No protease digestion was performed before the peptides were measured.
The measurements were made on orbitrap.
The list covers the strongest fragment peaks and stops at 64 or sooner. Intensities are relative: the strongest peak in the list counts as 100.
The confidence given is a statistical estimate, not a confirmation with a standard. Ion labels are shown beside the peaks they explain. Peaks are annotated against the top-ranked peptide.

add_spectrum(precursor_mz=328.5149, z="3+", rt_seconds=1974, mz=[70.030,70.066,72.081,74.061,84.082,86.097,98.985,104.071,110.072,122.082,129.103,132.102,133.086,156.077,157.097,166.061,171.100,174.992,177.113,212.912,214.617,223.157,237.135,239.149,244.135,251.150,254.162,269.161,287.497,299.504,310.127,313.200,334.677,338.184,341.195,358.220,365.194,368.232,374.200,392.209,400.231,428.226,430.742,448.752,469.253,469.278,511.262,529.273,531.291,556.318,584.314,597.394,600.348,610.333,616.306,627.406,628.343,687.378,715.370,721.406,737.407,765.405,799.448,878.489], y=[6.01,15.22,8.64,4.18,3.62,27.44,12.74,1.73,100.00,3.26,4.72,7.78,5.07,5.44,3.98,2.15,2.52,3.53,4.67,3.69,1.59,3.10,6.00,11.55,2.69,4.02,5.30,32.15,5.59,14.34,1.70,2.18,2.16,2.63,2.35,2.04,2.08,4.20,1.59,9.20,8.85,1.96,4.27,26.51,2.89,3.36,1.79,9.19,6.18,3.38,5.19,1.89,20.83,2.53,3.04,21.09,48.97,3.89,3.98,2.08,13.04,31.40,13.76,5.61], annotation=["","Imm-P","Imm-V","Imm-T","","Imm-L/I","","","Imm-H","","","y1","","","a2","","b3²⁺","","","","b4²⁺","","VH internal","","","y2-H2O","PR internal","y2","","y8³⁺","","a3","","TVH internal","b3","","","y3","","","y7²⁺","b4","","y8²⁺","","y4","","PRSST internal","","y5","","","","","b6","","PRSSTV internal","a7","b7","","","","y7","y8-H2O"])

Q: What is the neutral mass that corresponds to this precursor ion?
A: That works out to 982.523 Da: (m/z − 1.00728) × 3.

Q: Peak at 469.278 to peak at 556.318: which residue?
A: With a residue mass of 87.032, serine (S) matches the gap of 87.040.

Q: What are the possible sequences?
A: {"SPRSSTVHI": "very strong, 99%"}